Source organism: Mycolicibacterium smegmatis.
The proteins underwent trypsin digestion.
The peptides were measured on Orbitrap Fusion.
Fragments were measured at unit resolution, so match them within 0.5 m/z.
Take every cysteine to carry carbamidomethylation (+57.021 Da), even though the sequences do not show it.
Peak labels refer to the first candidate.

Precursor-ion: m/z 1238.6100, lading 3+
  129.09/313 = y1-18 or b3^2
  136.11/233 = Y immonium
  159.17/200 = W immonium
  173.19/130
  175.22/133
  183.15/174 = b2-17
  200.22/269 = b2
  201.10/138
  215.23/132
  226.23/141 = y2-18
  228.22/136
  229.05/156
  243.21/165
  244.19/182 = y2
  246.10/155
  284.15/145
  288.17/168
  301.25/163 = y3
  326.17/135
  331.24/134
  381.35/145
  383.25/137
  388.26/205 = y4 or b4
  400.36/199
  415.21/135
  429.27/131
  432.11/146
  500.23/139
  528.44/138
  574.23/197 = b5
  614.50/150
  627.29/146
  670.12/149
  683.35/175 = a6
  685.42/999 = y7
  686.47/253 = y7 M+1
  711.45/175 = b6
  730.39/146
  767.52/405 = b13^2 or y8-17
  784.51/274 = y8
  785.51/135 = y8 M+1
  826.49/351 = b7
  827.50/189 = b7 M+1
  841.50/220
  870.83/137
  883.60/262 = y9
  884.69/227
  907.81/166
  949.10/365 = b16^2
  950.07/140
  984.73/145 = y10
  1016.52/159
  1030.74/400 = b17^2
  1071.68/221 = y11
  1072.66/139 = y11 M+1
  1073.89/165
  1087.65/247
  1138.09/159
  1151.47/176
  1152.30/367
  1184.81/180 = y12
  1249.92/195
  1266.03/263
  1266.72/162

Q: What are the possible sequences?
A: AQGMWHDPEREPVFSEYLELDLSTVVPSISGPK
Estimated confidence: 99%

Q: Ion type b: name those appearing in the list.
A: b2, b5, b6, b7, b16 and b17.

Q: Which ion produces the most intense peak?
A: Peak at m/z 685.42, assigned y7: the last 7 residues (PSISGPK), charge 1+.

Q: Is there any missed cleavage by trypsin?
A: 1; cleavage was missed after R10.

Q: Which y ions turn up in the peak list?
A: y2, y3, y7, y8, y9, y10, y11 and y12.